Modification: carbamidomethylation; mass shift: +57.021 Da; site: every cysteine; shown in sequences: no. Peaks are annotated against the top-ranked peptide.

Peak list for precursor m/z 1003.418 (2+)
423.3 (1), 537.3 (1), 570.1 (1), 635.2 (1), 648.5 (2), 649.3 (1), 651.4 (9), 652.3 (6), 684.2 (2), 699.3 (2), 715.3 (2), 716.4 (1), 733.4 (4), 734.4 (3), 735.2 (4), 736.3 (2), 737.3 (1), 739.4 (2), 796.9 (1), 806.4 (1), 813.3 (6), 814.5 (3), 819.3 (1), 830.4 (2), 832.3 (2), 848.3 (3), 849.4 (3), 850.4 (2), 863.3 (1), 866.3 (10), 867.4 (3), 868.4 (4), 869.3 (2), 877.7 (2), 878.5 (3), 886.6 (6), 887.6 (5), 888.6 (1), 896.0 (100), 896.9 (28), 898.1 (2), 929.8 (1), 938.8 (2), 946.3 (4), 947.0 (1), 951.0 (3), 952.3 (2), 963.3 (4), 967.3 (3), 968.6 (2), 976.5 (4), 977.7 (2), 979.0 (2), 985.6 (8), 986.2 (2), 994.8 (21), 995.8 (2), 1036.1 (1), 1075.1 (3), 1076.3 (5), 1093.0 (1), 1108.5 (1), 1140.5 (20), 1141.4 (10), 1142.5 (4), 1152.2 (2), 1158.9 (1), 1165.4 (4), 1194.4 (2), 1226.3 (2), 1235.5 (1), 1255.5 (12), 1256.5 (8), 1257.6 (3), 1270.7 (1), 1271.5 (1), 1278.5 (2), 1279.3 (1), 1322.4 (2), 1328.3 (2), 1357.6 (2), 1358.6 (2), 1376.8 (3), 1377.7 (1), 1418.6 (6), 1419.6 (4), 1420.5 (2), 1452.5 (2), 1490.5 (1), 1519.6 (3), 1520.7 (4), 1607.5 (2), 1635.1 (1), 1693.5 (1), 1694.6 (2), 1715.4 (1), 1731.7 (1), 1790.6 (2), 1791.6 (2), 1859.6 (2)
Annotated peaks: y6 = 813.3 | y9 +PDD = 1140.5 | y10 +D = 1255.5 | y11 +Y = 1418.6 | y12 +T = 1519.6 | y15^2 +PSS = 896.0 | b8 = 866.3 | b9 +P = 963.3 | b7-18 = 733.4 | b8-18 = 848.3 | b9-17 = 946.3 | a11 = 1165.4 | y6 isotope = 814.5 | b8 isotope = 867.4 | y9 isotope = 1141.4 | y10 isotope = 1256.5 | y11 isotope = 1419.6
Best hit: NTPSSTYDPDDEFNFEK (almost certain, 99%)
PTMs: none | Share of listed intensity explained: 48% | Bond coverage: 7 of 16 | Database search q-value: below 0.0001 | Neutral mass: 2004.821 Da | Residues the ladder does not order: N1-T2, P3-S5, E12-K17

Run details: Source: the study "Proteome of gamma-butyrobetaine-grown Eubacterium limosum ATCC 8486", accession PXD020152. The sample comes from Eubacterium limosum. Conditions of this sample: strain: ATCC 8486; genome: CP019962.1; material: cells; treatment: gamma-butyrobetaine as growth substrate; dose: 50 mM; medium: defined anaerobic low salt medium. The protease here was trypsin. The mass spectrometer used for acquisition was Orbitrap Fusion. Fragments were measured at unit resolution, so match them within 0.5 m/z.